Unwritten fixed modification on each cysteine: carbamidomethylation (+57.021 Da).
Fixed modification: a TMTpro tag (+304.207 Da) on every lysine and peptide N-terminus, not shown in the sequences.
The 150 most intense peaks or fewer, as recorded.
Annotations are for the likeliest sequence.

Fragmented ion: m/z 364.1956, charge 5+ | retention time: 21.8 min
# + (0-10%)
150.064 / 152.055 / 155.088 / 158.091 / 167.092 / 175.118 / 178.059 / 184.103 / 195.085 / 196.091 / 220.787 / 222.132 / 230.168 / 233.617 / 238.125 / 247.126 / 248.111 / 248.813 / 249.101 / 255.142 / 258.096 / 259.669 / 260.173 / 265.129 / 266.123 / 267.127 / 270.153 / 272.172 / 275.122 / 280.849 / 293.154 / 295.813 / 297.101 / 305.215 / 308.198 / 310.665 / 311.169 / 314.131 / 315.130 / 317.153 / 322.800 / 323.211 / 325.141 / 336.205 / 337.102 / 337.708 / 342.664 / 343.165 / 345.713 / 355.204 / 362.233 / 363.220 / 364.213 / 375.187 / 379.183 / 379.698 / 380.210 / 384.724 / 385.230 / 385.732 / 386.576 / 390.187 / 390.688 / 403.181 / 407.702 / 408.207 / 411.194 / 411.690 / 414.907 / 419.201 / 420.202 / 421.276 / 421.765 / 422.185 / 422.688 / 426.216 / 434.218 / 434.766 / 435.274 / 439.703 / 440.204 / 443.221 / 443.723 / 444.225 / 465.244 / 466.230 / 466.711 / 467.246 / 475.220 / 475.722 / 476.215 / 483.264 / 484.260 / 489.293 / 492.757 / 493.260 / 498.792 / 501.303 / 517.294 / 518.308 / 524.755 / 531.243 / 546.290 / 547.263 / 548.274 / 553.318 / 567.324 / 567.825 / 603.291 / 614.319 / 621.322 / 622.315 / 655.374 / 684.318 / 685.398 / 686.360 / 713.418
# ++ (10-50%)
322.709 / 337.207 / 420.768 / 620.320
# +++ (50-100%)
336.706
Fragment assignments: 175.118 y1 | 272.172 y2 | 419.201 y3 | 547.263 y4 | 684.318 y5 | 342.664 y5++ | 411.194 y6++ | 439.703 y7++ | 475.220 y8++ | 317.153 y8+++ | 524.755 y9++ | 362.233 b1 | 259.669 b2++ | 308.198 b3++ | 336.706 b4++ | 385.230 b5++ | 434.766 b6++ | 498.792 b8++ | 567.324 b9++ | 158.091 y1-NH3 | 255.142 y2-NH3 | 355.204 y3-CH4SO | 483.264 y4-CH4SO | 620.320 y5-CH4SO | 310.665 y5-CH4SO++ | 407.702 y7-CH4SO++ | 443.221 y8-CH4SO++ | 466.711 y8-NH3++ | 492.757 y9-CH4SO++ | 501.303 b2-NH3 | 655.374 b4-NH3 | 167.092 internal GH-CO | 195.085 internal GH | 266.123 internal HQ | 275.122 internal HH | 403.181 internal HHQ | 305.215 intact tag | 196.091 internal GH isotope | 260.173 b2++ isotope | 267.127 internal HQ isotope | 311.169 y5-CH4SO++ isotope | 337.207 b4++ isotope | 337.708 b4++ 2nd isotope | 343.165 y5++ isotope | 385.732 b5++ isotope | 408.207 y7-CH4SO++ isotope | 420.202 y3 isotope | 440.204 y7++ isotope | 443.723 y8-CH4SO++ isotope | 444.225 y8-CH4SO++ 2nd isotope | 475.722 y8++ isotope | 493.260 y9-CH4SO++ isotope | 567.825 b9++ isotope | 621.322 y5-CH4SO isotope
Candidates, best first:
1. GRPGPVAGHHQM[Oxidation]PR (very strong)
Modified residues: oxidation on M12; Formula: C71[13C]7H126N26[15N]2O20S; Source protein: Protein transport protein Sec31A (SEC31A, O94979); Protein positions: 812-825

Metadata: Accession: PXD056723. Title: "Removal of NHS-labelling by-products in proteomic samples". The study covers Homo sapiens and Bos taurus. Recorded for this sample: strain: Expi293; material: cell line tryptic peptides; treatment: Tris quench. The digesting enzyme was trypsin. Note that the data were acquired on Orbitrap Ascend with HCD fragmentation.